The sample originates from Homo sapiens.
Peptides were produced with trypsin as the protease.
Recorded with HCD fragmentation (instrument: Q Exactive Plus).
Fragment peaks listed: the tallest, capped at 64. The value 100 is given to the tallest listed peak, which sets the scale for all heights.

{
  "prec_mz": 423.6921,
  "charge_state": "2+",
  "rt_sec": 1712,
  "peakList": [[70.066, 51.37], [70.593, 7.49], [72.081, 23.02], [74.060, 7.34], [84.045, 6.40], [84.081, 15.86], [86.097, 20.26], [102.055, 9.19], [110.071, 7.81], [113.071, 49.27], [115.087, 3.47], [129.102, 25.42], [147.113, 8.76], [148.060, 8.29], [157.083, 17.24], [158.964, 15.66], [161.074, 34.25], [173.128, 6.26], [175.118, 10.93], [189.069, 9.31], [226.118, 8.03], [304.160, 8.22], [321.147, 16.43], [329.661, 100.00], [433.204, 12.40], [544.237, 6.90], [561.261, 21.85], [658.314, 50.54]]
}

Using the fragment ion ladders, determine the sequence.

Neutral precursor mass: 845.370 Da, from m/z 423.6921 at charge 2+.

y series | from C-terminus | start H2O + H+ (19.018):
y1 175.118: +156.100 = R
y2 304.160: +129.042 = E
y3 433.204: +129.044 = E
y4 561.261: +128.057 = Q
y5 658.314: +97.053 = P
Going from the last y ion to the whole peptide (MH+): 188.06 = a gap, perhaps G + M, or S + T

Together the steps give [188.06]PQEER, with each open stretch written as its mass.

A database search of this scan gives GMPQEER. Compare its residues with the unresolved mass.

188.06: GM, 188.062 by calculation
Whole peptide: calculated 845.370 Da, measured 845.370.

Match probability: 0.99
Interpreted peaks: 70.066 = imm(P), 84.045 = imm(E-H2O), 102.055 = imm(E), 161.074 = a2, 175.118 = y1, 189.069 = b2, 226.118 = PQ internal, 304.160 = y2, 321.147 = y5-NH3^2, 329.661 = y5^2, 433.204 = y3, 544.237 = y4-NH3, 561.261 = y4, 658.314 = y5